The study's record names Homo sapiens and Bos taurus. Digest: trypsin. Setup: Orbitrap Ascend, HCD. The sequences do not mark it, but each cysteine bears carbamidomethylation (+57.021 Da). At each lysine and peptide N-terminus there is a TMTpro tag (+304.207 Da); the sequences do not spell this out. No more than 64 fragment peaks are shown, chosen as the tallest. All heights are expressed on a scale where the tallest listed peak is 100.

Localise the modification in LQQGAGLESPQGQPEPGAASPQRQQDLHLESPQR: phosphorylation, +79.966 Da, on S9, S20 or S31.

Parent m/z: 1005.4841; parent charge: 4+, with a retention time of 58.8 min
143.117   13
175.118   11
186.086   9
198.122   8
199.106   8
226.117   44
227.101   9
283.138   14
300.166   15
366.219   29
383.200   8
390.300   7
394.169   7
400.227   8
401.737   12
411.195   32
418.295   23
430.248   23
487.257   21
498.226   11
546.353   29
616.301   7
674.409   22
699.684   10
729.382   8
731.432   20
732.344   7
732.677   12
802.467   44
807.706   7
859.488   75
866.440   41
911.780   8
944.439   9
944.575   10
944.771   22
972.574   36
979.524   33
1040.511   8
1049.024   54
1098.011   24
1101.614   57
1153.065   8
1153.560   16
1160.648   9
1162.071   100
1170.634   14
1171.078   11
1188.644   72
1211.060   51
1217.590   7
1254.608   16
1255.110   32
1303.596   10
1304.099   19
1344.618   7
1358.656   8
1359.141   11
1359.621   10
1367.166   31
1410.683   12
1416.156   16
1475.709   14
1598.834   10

The residue carrying it is S20: LQQGAGLESPQGQPEPGAAS(+79.97)PQRQQDLHLESPQR. The evidence from y(19)^2 at 1098.011, b(9) at 1188.644 and y(21)^2 at 1211.060 fits S20 and not S9. Placement on S20 fits y(4) at 487.257, y(7) at 866.440 and y(8) at 979.524; placement on S31 does not.

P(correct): 99%
Assignments:
m/z 175.118: y(1)
m/z 186.086: internal QG
m/z 198.122: internal PQ-CO
m/z 199.106: internal PE-CO
m/z 226.117: internal PQ
m/z 227.101: internal PE
m/z 283.138: internal PQG
m/z 383.200: y(3)-NH3
m/z 390.300: a(1)
m/z 400.227: y(3)
m/z 411.195: internal PQGQ
m/z 418.295: b(1)
m/z 487.257: y(4)
m/z 546.353: b(2)
m/z 616.301: y(5)
m/z 674.409: b(3)
m/z 729.382: y(6)
m/z 731.432: b(4)
m/z 732.344: y(19)^3
m/z 732.677: y(19)^3 iso1
m/z 802.467: b(5)
m/z 807.706: y(21)^3
m/z 859.488: b(6)
m/z 866.440: y(7)
m/z 944.439: y(25)^3
m/z 944.575: a(7)
m/z 944.771: y(25)^3 iso1
m/z 972.574: b(7)
m/z 979.524: y(8)
m/z 1049.024: y(19)-H3PO4^2
m/z 1098.011: y(19)^2
m/z 1101.614: b(8)
m/z 1160.648: a(9)
m/z 1162.071: y(21)-H3PO4^2
m/z 1170.634: b(9)-H2O
m/z 1188.644: b(9)
m/z 1211.060: y(21)^2
m/z 1254.608: y(23)-H3PO4^2
m/z 1255.110: y(23)-H3PO4^2 iso1
m/z 1303.596: y(23)^2
m/z 1304.099: y(23)^2 iso1
m/z 1367.166: y(25)-H3PO4^2
m/z 1410.683: y(26)-H3PO4^2
m/z 1416.156: y(25)^2
m/z 1598.834: b(13)